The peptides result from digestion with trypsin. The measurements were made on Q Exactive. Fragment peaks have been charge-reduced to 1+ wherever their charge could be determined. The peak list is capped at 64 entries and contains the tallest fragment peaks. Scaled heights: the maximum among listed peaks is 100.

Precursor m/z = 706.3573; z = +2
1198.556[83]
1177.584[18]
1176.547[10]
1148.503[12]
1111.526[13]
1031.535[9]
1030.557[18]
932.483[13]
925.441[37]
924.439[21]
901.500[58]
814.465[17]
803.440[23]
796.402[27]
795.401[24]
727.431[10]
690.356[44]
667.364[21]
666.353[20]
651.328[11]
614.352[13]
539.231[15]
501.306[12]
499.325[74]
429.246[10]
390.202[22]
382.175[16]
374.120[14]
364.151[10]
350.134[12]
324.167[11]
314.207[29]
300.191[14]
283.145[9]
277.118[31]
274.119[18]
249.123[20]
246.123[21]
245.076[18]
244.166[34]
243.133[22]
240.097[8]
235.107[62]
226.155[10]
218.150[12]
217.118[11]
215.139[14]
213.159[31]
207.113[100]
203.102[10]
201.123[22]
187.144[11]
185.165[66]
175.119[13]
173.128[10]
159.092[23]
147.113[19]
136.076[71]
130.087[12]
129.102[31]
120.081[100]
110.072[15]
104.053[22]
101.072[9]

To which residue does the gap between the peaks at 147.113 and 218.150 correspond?
The separation is 71.037, consistent with alanine (A) at residue mass 71.037.

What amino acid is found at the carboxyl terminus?
K = lysine.

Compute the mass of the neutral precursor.
Multiplying (m/z − 1.00728) by 2 gives a neutral mass of 1410.700 Da.

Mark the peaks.
147.113 -> y1 | 218.150 -> y2 | 499.325 -> y5 | 614.352 -> y6 | 727.431 -> y7 | 814.465 -> y8 | 901.500 -> y9 | 235.107 -> b2 | 382.175 -> b3 | 129.102 -> y1-H2O | 130.087 -> y1-NH3 | 201.123 -> y2-NH3 | 314.207 -> y3-NH3 | 1176.547 -> b11-H2O | 207.113 -> a2 | 249.123 -> internal FE-CO | 277.118 -> internal FE | 364.151 -> internal FES | 120.081 -> Imm-F | 136.076 -> Imm-Y

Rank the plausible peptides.
AYFESSIDPALAK, probability 0.99

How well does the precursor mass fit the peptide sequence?
From the calculated m/z, 706.3588, an error of -2.2 ppm follows.

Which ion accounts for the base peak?
The ion at m/z 120.081 is Imm-F, corresponding to the immonium ion of phenylalanine.

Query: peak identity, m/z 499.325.
m/z 499.325 is labelled y5, which refers to the last 5 residues (PALAK), charge 1+.

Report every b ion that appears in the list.
b2 and b3.